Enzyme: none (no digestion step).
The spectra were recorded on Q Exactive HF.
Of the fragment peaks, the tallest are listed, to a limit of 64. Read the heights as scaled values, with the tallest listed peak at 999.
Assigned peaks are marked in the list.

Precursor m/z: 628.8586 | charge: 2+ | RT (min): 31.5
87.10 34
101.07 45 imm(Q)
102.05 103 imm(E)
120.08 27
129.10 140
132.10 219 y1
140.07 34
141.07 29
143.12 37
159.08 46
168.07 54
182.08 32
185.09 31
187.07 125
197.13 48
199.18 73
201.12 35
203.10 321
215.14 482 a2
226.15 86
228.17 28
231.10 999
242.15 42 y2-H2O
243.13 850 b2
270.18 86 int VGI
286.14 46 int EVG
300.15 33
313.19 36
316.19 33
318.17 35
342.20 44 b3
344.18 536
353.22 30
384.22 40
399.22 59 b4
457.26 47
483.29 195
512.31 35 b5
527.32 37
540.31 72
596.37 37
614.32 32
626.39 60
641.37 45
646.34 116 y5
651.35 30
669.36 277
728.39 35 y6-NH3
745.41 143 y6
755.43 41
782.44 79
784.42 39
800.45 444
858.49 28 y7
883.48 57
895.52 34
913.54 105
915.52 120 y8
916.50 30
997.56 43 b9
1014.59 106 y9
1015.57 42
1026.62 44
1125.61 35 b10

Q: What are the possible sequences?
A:
1. LEVGIVKEEQL	confident, 99%

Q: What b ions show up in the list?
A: b2, b3, b4, b5, b9 and b10.

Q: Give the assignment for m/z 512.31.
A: What appears at m/z 512.31 is b5, namely the first 5 residues (LEVGI), charge 1+.